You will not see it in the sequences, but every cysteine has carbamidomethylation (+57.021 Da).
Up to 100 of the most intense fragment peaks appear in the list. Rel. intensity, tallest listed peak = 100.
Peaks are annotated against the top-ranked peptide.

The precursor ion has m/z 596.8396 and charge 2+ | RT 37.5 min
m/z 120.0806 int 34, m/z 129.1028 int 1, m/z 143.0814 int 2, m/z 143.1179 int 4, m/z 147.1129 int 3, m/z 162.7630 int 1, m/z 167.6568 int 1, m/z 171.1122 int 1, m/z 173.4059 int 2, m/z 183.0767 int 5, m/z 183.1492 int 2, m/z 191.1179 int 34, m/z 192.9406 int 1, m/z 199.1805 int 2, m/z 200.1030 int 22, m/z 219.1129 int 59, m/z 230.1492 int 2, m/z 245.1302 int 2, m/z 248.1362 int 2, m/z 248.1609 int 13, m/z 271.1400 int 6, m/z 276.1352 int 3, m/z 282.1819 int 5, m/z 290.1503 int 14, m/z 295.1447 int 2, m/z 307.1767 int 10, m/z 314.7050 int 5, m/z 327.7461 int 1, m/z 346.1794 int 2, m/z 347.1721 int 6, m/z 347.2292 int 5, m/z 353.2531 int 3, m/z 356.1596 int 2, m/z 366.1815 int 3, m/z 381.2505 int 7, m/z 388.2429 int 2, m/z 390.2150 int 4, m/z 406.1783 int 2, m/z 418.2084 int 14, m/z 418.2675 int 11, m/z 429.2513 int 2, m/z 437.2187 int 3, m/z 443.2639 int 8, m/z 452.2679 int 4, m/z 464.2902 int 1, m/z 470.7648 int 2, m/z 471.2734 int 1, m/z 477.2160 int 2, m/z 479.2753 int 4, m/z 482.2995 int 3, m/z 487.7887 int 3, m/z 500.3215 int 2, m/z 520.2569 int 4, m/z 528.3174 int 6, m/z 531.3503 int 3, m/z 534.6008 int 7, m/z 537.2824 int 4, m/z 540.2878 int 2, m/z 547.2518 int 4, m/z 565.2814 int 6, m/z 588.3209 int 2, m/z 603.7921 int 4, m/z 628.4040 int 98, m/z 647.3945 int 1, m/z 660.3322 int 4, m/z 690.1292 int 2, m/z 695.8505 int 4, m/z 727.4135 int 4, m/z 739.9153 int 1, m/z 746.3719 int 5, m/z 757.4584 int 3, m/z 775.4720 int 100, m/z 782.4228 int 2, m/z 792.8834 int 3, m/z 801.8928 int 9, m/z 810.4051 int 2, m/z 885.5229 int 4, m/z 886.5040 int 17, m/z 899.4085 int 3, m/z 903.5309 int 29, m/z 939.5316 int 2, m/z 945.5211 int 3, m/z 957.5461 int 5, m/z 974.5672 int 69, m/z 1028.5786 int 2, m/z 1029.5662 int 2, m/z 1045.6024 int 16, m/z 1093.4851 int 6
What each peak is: 147.11 (y1 +K); 248.16 (y2 +T); 347.23 (y3 +V); 418.27 (y4 +A); 531.35 (y5 +I); 628.40 (y6 +P); 314.71 (y6²⁺); 775.47 (y7 +F); 388.24 (y7²⁺); 903.53 (y8 +Q); 452.27 (y8²⁺); 974.57 (y9 +A); 487.79 (y9²⁺); 1045.60 (y10 +A); 219.11 (b2 +FA); 290.15 (b3 +A); 418.21 (b4 +Q); 565.28 (b5 +F); 945.52 (b9); 129.10 (y1-H2O); 230.15 (y2-H2O); 757.46 (y7-H2O); 885.52 (y8-H2O); 886.50 (y8-NH3); 443.26 (y8-H2O²⁺); 957.55 (y9-NH3); 479.28 (y9-NH3²⁺); 1028.58 (y10-NH3); 191.12 (a2); 390.22 (a4); 537.28 (a5); 143.08 (int(AA)); 143.12 (int(AV-CO)); 171.11 (int(AV)); 200.10 (int(AQ)); 245.13 (int(FP)); 271.14 (int(AAQ)); 276.14 (int(QF)); 282.18 (int(PIA)); 347.17 (int(AQF)); 381.25 (int(PIAV)); 429.25 (int(FPIA)); 482.30 (int(PIAVT)); 120.08 (imm. F)
Best hit: FAAQFPIAVTK (prob. 99%)
Mods: none
Precursor error: -0.5 ppm
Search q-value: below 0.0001
Stretches of unproven order: none

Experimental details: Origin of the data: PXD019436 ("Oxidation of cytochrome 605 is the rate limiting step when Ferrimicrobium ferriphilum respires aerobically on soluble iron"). The sample derives from Ferrimicrobium acidiphilum DSM 19497. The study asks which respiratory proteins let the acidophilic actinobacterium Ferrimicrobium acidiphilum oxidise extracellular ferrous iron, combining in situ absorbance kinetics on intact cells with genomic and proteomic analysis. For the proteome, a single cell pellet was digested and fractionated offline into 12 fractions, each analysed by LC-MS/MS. Experimental condition: strain: DSM 19497; material: cells. The proteins underwent trypsin digestion. Fragmentation by HCD; spectra measured on Orbitrap Fusion.